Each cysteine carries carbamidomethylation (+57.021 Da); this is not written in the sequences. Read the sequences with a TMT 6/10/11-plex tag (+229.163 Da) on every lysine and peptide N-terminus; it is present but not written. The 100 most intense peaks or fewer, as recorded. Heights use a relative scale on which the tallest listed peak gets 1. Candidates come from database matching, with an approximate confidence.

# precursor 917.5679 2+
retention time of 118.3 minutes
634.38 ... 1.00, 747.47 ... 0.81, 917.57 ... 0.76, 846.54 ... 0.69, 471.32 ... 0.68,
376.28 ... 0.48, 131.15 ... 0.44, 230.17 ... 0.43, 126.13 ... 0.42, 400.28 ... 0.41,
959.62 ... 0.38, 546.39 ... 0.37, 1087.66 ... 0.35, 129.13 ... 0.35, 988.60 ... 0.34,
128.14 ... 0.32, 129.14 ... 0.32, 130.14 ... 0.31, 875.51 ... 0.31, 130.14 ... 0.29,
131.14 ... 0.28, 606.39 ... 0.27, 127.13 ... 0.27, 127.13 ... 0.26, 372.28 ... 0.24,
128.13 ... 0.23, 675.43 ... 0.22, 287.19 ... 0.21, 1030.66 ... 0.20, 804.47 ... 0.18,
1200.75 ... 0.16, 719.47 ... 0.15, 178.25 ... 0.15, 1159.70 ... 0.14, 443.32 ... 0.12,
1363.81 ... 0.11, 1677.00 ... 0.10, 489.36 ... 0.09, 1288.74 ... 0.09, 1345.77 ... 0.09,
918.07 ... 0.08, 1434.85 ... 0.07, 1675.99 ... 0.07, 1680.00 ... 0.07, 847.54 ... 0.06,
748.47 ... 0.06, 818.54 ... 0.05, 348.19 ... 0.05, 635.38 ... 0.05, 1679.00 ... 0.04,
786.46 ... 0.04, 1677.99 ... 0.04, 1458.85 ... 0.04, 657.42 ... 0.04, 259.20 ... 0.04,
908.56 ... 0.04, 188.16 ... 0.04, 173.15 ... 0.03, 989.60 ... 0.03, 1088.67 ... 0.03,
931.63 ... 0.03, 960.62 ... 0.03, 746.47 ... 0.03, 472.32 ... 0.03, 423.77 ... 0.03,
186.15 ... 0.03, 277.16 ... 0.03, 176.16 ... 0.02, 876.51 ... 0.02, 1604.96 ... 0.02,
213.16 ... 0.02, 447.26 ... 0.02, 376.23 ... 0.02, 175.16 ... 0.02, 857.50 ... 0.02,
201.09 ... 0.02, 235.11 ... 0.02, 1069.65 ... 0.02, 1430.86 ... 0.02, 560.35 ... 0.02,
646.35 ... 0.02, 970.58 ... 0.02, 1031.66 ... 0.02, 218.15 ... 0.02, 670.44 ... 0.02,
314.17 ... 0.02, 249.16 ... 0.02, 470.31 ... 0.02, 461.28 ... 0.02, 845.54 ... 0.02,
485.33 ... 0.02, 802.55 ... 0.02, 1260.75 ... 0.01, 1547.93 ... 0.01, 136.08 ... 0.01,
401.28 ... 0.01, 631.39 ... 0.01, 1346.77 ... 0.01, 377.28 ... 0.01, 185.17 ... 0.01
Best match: GLAYIVLAEEGIK (prob. 99%)
Modified residues: only the fixed ones; Elemental formula: C80[13C]8H146N16[15N]2O23; Precursor mass error: +10.6 ppm; Intensity explained: 94%; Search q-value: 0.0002; Protein: Aspartate--tRNA(Asp/Asn) ligase (aspS, B8FQR6); Protein positions: 353-365; Taxon: Desulfitobacterium hafniense; Observed mass: 1833.121 Da; Order not fixed by the main ion series: none
Assigned peaks: 126.13 reporter | 127.13 reporter | 127.13 reporter | 128.13 reporter | 128.14 reporter | 129.13 reporter | 129.14 reporter | 130.14 reporter | 130.14 reporter | 131.14 reporter | 131.15 reporter | 136.08 imm(Y) | 185.17 internal IV-CO | 201.09 internal AE | 213.16 internal IV | 230.17 tag ion | 235.11 internal AY | 249.16 internal YI-CO | 259.20 a1 | 277.16 internal YI | 287.19 b1 | 314.17 internal LAE | 348.19 internal LAY | 372.28 a2 | 376.23 internal YIV | 376.28 y1 | 377.28 y1 isotope | 400.28 b2 | 401.28 b2 isotope | 443.32 a3 | 447.26 internal AYIV | 461.28 internal LAYI | 471.32 b3 | 472.32 b3 isotope | 489.36 y2 | 546.39 y3 | 606.39 a4 | 634.38 b4 | 635.38 b4 isotope | 657.42 y4-H2O | 675.43 y4 | 719.47 a5 | 747.47 b5 | 748.47 b5 isotope | 786.46 y5-H2O | 804.47 y5 | 818.54 a6 | 846.54 b6 | 847.54 b6 isotope | 857.50 y6-H2O | 875.51 y6 | 876.51 y6 isotope | 908.56 precursor-H2O²⁺ | 917.57 precursor²⁺ | 918.07 precursor²⁺ isotope | 931.63 a7 | 959.62 b7 | 960.62 b7 isotope | 970.58 y7-H2O | 988.60 y7 | 989.60 y7 isotope | 1030.66 b8 | 1031.66 b8 isotope | 1069.65 y8-H2O | 1087.66 y8 | 1088.67 y8 isotope | 1159.70 b9 | 1200.75 y9 | 1260.75 a10 | 1288.74 b10 | 1345.77 b11 | 1346.77 b11 isotope | 1363.81 y10 | 1430.86 a12 | 1434.85 y11 | 1458.85 b12 | 1547.93 y12

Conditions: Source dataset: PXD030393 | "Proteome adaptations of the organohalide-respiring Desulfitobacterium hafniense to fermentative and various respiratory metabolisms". Taxonomy: Desulfitobacterium hafniense DCB-2. Experimental condition: strain: DCB-2; material: cells; extract: OFF-Gel peptide fraction; fraction: 02. Protein cleavage by trypsin. MS/MS on Orbitrap Fusion Lumos, fragmentation by HCD.